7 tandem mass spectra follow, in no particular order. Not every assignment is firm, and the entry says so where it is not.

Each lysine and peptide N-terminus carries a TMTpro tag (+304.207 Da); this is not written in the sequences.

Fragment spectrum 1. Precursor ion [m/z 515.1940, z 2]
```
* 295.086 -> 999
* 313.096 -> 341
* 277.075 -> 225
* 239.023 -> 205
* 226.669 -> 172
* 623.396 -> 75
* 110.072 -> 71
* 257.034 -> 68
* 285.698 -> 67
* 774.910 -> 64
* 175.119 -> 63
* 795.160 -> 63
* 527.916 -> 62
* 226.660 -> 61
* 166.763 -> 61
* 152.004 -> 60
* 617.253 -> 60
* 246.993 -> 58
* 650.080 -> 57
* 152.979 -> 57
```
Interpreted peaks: none
Suggested sequence: no confident match

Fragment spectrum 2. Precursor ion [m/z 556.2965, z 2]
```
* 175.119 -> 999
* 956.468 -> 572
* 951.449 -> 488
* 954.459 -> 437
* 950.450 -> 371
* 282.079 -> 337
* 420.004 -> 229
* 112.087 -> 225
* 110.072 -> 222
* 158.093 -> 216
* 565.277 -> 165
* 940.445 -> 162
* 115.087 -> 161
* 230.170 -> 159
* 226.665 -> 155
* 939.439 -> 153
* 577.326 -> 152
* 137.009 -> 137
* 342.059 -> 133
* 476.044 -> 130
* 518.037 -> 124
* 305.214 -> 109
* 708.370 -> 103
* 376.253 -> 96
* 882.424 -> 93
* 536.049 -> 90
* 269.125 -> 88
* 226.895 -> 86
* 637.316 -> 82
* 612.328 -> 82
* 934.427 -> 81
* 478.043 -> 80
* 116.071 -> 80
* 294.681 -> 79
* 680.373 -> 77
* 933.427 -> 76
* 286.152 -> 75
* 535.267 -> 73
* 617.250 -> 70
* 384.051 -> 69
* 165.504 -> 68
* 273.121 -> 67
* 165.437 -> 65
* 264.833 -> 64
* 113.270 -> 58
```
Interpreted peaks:
y1 +R: 175.12
y4 +MTQ: 535.27
b1 +A: 376.25
b3 +SN: 577.33
b4 +M: 708.37
y1-NH3: 158.09
y2-NH3: 286.15
a4: 680.37
imm R-NH3: 112.09
whole tag: 305.21
Suggested sequence: ASNMTQR (0.50)

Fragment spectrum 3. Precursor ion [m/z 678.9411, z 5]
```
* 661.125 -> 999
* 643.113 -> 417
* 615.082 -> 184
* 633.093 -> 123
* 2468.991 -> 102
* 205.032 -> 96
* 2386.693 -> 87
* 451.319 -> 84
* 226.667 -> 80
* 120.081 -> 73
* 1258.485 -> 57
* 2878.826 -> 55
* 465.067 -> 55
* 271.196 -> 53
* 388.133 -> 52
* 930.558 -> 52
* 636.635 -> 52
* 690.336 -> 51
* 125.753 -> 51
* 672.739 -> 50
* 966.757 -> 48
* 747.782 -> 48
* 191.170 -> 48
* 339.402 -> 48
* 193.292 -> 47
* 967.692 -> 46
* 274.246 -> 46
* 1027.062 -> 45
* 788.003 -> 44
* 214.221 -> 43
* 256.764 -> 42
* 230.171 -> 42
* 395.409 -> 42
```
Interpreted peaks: none
Suggested sequence: none found

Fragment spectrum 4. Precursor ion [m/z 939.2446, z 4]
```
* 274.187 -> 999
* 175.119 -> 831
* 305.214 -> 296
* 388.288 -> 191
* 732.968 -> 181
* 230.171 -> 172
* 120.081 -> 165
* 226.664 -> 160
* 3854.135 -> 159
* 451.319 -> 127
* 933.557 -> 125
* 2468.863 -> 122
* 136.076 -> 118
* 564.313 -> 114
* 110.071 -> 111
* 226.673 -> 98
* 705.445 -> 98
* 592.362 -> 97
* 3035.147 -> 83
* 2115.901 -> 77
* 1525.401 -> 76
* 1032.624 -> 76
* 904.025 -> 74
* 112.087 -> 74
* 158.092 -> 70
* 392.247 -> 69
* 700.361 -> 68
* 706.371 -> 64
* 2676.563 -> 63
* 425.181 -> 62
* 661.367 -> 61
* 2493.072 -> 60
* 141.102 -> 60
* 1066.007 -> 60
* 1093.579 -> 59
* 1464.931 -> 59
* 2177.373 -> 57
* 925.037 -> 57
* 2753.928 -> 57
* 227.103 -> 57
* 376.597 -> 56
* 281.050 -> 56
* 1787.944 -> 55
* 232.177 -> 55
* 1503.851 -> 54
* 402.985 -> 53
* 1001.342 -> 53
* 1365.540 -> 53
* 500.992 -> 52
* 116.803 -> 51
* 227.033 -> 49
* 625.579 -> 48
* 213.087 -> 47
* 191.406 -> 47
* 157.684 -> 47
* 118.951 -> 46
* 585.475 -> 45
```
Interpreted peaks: none
Suggested sequence: no peptide assigned

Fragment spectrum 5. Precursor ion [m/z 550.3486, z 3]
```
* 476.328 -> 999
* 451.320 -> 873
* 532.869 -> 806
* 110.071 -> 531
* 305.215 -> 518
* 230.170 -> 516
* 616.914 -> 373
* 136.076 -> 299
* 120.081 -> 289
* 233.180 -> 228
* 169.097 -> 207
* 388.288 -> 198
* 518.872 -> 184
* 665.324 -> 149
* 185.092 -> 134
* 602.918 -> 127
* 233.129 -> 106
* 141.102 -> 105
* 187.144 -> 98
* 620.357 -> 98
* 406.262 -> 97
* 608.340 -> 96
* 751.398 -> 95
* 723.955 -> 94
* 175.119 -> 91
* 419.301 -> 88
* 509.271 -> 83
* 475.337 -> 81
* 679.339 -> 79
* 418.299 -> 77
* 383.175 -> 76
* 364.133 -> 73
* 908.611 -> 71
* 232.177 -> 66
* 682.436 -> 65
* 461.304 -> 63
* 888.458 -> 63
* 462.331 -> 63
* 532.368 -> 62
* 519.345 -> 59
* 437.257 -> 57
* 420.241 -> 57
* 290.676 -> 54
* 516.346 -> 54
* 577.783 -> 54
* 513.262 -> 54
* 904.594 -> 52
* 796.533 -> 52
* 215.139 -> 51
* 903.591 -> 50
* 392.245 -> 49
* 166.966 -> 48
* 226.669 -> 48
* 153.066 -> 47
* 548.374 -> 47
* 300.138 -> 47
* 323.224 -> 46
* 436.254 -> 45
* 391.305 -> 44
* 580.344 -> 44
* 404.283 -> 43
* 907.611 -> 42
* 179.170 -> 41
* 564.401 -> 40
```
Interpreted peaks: none
Suggested sequence: not identified

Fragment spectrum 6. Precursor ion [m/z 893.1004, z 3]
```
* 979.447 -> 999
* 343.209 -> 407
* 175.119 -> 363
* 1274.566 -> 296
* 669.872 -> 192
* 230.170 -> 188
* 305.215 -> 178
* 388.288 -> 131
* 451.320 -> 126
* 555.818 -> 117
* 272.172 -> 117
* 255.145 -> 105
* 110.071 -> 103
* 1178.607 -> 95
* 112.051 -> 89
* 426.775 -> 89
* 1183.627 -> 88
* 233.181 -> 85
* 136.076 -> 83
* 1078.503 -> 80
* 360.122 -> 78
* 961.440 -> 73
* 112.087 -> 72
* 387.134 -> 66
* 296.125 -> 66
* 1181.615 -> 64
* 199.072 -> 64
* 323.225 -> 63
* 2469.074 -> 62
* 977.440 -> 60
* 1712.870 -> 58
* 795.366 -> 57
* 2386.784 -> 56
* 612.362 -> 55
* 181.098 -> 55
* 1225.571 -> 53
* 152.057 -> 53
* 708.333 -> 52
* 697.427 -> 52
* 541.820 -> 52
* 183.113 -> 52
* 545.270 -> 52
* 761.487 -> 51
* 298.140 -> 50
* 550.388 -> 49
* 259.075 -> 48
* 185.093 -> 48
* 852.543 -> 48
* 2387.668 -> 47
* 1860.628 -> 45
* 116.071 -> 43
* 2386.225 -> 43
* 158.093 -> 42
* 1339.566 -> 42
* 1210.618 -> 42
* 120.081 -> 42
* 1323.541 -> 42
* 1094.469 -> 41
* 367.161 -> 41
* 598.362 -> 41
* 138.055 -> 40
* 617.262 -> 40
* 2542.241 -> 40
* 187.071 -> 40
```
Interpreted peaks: none
Suggested sequence: no reliable match

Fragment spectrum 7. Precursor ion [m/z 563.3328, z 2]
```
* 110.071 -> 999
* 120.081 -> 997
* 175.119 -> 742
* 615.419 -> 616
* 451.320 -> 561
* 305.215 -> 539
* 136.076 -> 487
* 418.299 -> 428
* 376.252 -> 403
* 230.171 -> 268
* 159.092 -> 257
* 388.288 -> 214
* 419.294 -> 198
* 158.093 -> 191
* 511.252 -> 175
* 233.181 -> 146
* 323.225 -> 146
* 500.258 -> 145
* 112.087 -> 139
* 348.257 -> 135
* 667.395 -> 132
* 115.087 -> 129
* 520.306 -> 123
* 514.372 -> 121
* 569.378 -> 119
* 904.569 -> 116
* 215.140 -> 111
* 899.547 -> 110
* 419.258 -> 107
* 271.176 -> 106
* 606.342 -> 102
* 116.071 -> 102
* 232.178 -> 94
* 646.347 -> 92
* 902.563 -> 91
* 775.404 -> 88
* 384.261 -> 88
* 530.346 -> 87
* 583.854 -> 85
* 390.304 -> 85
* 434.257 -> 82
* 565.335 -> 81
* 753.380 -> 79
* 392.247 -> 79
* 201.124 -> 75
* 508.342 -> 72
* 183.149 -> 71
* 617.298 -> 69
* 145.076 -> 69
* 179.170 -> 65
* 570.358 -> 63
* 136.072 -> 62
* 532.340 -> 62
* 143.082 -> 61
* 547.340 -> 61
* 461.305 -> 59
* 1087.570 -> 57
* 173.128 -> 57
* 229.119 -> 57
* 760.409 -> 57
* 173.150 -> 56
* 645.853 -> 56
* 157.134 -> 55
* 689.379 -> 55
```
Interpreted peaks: none
Suggested sequence: no confident match

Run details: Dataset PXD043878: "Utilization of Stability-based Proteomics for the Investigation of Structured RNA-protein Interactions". The origin of the sample is Homo sapiens. Experimental condition: strain: LNCaP; material: nuclear lysate. Cleaved with trypsin. Spectra were recorded on Orbitrap Exploris 480 using HCD fragmentation.